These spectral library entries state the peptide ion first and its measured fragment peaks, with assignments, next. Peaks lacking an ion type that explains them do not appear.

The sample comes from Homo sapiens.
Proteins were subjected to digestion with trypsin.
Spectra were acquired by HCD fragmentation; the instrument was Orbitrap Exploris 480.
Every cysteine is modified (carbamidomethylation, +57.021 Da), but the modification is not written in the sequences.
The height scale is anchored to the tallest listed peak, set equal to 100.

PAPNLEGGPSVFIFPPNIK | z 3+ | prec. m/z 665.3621
[120.081,100] F immonium; [157.097,4] int PS-CO; [167.082,13] int PS-H2O; [169.098,3] b2; [185.093,3] int PS; [212.103,6] int PN;
[228.135,4] int NL; [233.165,8] int FI-CO; [261.161,3] int FI; [284.677,4] y5++; [325.187,4] int PNL; [454.230,4] int PNLE;
[471.293,6] y4; [493.277,4] b5; [568.345,36] y5; [622.321,5] b6; [715.413,18] y6; [736.358,5] b8;
[828.500,5] y7; [902.436,9] b10-H2O; [920.449,4] b10; [975.571,5] y8; [1001.501,3] b11-H2O; [1019.515,7] b11;
[1166.585,4] b12
Conf.: high